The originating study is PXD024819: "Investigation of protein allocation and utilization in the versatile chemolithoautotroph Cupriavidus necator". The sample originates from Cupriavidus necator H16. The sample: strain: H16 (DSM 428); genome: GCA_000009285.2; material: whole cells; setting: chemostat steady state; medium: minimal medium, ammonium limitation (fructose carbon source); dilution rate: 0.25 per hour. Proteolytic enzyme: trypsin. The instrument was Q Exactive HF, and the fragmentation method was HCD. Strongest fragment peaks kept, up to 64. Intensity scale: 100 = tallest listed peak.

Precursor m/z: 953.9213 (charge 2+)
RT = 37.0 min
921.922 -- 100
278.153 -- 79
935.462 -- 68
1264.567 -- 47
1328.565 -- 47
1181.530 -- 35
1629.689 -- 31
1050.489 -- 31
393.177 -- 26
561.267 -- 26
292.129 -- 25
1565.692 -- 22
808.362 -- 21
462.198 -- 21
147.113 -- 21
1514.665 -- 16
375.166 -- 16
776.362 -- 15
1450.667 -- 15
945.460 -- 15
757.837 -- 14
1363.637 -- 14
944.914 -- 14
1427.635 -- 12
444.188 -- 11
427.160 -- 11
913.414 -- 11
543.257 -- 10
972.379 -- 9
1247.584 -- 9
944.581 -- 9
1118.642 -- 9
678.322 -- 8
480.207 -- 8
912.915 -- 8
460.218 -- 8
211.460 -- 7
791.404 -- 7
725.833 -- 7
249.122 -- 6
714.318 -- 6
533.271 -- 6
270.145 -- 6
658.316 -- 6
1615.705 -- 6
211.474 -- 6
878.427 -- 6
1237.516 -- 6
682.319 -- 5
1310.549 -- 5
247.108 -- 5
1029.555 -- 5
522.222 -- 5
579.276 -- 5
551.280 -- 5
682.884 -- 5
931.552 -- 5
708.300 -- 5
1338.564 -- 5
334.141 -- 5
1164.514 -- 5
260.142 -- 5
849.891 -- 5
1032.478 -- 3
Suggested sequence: SGFTSVM[Oxidation]MDGSLREDMK
Confidence in the match: almost certain
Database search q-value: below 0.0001; Order not fixed by the main ion series: S1-F3, G10-S11
Annotation: 921.922 is precursor-CH4SO++ | 278.153 is y2 | 935.462 is y8 | 1264.567 is y11-CH4SO | 1328.565 is y11 | 1181.530 is y10 | 1629.689 is b15 | 1050.489 is y9 | 393.177 is b4 | 561.267 is b6-H2O | 292.129 is b3 | 1565.692 is b15-CH4SO | 808.362 is y14++ | 462.198 is b5-H2O | 147.113 is y1 | 1514.665 is b14 | 375.166 is b4-H2O | 776.362 is y14-CH4SO++ | 1450.667 is y13-CH4SO | 757.837 is b14++ | 1363.637 is y12-CH4SO | 944.914 is precursor-H2O++ | 1427.635 is y12 | 972.379 is b9 | 678.322 is y5 | 480.207 is b5 | 791.404 is y6 | 249.122 is internal-FT | 714.318 is y12++ | 1615.705 is y14 | 682.319 is y12-CH4SO++ | 1310.549 is y11-H2O | 522.222 is y4 | 579.276 is b6 | 551.280 is a6 | 708.300 is b7-H2O | 334.141 is internal-SVM[Oxidation] | 1164.514 is y10-NH3 | 260.142 is y2-H2O | 1032.478 is y9-H2O